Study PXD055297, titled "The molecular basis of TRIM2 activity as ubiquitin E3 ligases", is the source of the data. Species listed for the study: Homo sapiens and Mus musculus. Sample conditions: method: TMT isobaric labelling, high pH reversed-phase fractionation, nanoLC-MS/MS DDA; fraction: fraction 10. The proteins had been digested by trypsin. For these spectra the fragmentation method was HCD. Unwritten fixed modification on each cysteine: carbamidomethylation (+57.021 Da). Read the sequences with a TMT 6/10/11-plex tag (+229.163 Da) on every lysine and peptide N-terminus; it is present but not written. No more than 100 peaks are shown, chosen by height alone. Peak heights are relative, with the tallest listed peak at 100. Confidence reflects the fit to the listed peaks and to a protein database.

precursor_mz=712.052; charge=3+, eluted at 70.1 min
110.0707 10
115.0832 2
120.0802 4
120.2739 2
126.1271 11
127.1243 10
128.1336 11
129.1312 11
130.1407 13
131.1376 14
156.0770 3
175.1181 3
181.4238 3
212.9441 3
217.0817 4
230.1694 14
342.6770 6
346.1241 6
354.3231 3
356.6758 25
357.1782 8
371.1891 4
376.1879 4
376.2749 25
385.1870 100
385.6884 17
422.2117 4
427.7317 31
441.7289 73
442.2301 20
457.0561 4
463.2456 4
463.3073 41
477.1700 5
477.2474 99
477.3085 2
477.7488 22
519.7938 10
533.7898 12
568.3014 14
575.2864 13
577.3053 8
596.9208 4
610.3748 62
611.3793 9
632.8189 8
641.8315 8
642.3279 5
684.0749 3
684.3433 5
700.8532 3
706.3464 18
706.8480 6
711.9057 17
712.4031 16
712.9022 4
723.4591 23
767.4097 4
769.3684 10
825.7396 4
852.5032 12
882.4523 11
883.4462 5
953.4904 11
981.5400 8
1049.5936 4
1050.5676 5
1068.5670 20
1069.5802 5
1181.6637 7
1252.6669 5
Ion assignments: 376.2749 y(1), 463.3073 y(2), 610.3748 y(3), 723.4591 y(4), 852.5032 y(5), 981.5400 y(6), 1068.5670 y(7), 1181.6637 y(8), 575.2864 b(3), 356.6758 b(4)++, 769.3684 b(5), 385.1870 b(5)++, 882.4523 b(6), 441.7289 b(6)++, 953.4904 b(7), 477.2474 b(7)++, 533.7898 b(8)++, 577.3053 b(9)++, 641.8315 b(10)++, 706.3464 b(11)++, 1050.5676 y(7)-H2O, 568.3014 b(9)-H2O++, 632.8189 b(10)-H2O++, 217.0817 internal SE, 346.1241 internal SEE, 110.0707 immonium H, 120.0802 immonium F, 230.1694 tag ion, 126.1271 reporter, 127.1243 reporter, 128.1336 reporter, 129.1312 reporter, 130.1407 reporter, 131.1376 reporter, 357.1782 b(4)++ isotope, 385.6884 b(5)++ isotope, 442.2301 b(6)++ isotope, 477.7488 b(7)++ isotope, 611.3793 y(3) isotope, 642.3279 b(10)++ isotope, 706.8480 b(11)++ isotope
Top hit: SEEHGLAISEEIFSK, confident, 99%
Formula: C89[13C]8H154N20[15N]2O31; Calculated mass: 2133.1359 Da; From protein: A-kinase anchor protein 9 (Akap9, Q70FJ1); Protein's organism: Mus musculus; Stretches of unproven order: S1-E3